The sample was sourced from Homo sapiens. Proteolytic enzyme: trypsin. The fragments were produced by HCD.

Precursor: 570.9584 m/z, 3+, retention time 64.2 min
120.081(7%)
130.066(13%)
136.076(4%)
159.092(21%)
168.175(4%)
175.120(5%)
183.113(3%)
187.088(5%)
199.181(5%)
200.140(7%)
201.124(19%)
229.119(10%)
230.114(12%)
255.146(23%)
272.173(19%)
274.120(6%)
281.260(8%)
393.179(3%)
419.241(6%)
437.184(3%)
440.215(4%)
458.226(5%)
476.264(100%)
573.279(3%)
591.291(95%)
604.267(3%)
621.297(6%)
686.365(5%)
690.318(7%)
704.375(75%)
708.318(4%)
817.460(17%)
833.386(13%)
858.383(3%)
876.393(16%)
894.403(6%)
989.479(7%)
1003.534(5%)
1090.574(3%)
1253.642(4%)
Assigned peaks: 120.08: immonium F, 136.08: immonium Y, 159.09: immonium W, 175.12: y1, 201.12: a2, 229.12: b2, 230.11: internal TQ, 255.15: y2-NH3, 272.17: y2, 274.12: internal SW, 393.18: internal TQY, 419.24: y3, 437.18: internal YSW, 440.22: b4-H2O, 458.23: b4, 476.26: y4, 573.28: y5-H2O, 591.29: y5, 604.27: b5-NH3, 621.30: b5, 686.37: y6-H2O, 690.32: b6-H2O, 704.38: y6, 708.32: b6, 817.46: y7, 876.39: b7-H2O, 894.40: b7, 989.48: b8-H2O, 1003.53: y8, 1090.57: y9, 1253.64: y10
Best candidate: N(deam)LTQYSWLLDGFPR (almost certain, 99%)
Precursor mass error: +7.0 ppm
Matched intensity: 89%
Protein match: GTP:AMP phosphotransferase AK3, mitochondrial (AK3, Q9UIJ7)
Residues: 81-94
Protein's organism: Homo sapiens